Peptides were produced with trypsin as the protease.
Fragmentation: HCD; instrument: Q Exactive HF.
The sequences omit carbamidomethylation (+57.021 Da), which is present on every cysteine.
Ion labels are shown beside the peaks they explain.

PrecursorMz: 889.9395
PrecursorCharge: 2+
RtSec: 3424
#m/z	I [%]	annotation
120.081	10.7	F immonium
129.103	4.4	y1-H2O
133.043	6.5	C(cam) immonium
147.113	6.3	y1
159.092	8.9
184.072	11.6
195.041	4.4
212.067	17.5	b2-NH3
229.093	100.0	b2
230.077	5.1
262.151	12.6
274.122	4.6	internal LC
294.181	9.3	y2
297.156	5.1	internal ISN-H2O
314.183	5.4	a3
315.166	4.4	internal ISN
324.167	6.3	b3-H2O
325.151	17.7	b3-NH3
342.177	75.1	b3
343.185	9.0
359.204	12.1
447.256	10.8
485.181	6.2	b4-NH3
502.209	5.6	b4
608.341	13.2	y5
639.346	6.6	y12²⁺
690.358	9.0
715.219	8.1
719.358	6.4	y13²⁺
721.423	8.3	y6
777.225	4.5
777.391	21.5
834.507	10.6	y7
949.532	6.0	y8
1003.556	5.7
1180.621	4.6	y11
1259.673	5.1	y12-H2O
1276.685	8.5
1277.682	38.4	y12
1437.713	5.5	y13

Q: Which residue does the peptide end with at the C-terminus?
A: K = lysine.

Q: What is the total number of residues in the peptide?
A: Residues: 16.

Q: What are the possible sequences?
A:
1) NNLCPSGSN[Deamidated]IISNLFK (near certain)

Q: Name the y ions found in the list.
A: y1, y2, y5, y6, y7, y8, y11, y12 and y13.

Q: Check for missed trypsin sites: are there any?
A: No missed sites.

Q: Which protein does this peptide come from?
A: CD81 antigen (CD81, P60033, Homo sapiens), residues 172 to 187.

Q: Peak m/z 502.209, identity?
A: The signal at m/z 502.209 is annotated b4: the first 4 residues (NNLC), charge 1+.